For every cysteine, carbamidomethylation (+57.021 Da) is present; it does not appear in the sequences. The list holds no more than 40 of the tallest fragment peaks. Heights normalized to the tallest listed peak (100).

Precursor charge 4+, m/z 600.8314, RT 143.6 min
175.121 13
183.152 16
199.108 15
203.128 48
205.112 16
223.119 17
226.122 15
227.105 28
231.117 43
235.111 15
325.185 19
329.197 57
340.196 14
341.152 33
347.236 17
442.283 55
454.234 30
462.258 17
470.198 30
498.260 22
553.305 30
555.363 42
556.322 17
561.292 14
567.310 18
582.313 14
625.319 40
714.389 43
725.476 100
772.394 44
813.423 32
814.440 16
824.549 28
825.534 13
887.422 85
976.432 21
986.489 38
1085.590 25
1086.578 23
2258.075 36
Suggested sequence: VMIPQDEYPEINFVGLLIGPR
Estimated confidence: very likely
PTMs: none
Elemental formula: C111H174N26O31S
Precursor mass error: +16.9 ppm
Intensity explained: 36%
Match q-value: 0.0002
Species: Homo sapiens
Neutral mass: 2399.296 Da
Order not shown by the fragments: V1-M2, I3-F13, G15-L16, G19-P20
Assigned peaks: 725.476 = y7, 329.197 = y3, 442.283 = y4, 231.117 = b2, 555.363 = y5, 341.152 = internal-PQD, 454.234 = internal-IPQD, 824.549 = y8, 1085.590 = y19 2+, 175.121 = y1

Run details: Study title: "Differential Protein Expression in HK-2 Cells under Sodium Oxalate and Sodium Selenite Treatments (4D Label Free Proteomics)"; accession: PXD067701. Organism(s): Homo sapiens. Conditions of this sample: strain: HK-2; material: cells; treatment: sodium oxalate. The proteins had been digested by trypsin. Recorded with HCD fragmentation (instrument: Q Exactive).